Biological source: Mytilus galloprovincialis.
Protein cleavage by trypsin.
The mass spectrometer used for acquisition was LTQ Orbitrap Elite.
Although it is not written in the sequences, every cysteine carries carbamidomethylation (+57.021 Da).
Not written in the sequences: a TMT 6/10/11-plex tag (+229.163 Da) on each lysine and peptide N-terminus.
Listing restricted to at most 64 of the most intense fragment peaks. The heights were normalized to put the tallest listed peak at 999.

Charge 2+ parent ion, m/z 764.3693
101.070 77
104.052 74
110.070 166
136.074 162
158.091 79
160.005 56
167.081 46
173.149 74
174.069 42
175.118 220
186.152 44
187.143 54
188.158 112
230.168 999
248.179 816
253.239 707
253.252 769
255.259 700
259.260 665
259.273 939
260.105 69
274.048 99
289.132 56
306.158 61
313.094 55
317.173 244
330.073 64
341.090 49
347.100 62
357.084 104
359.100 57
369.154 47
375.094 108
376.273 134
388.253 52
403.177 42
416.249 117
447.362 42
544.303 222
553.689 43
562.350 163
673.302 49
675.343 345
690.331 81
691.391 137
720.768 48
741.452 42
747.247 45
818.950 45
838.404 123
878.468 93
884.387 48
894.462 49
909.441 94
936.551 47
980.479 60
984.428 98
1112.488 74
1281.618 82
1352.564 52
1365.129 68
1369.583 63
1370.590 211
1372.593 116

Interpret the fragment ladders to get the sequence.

The precursor's neutral mass is 1526.724 Da, given m/z 764.3693 and charge 2+.

Reading the y ions from the C-terminus, with water plus a proton (19.018) as the start:
y1 175.118: +156.100 = R
y2 306.158: +131.040 = M
y(n) 690.331: +384.173 = a gap that this step does not resolve
y(n) 984.428: +294.097 = a gap that may be F + M(+15.99), or M + Y (this step gives no order)
y(n) 1112.488: +128.060 = Q
From the last y ion to the whole peptide (MH+): 415.24 = W with the terminal +229.16

The b series goes from the N-terminus, and its starting value is a proton (1.007):
b1 416.249: +415.242 = W with the terminal +229.16
b2 544.303: +128.054 = Q
b3 675.343: +131.040 = M
b4 838.404: +163.061 = Y
b5 909.441: +71.037 = A
b6 980.479: +71.038 = A

Joining the ladders at b 980.479 and y 306.158: 242.10 = a gap that may be N + Q (this step gives no order)

Partial sequence: WQMYAA[242.10]MR.

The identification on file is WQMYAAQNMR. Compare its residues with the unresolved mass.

QN weighs 242.102, for the gap of 242.10.
Whole peptide: calculated 1526.733 Da, measured 1526.724.

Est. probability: 0.99
Ion assignments:
101.070,imm(Q)
104.052,imm(M)
136.074,imm(Y)
158.091,y1-NH3
175.118,y1
230.168,cleaved tag
289.132,y2-NH3
306.158,y2
388.253,a1
416.249,b1
544.303,b2
673.302,y6-NH3
675.343,b3
690.331,y6
838.404,b4
909.441,b5
980.479,b6
984.428,y8
1112.488,y9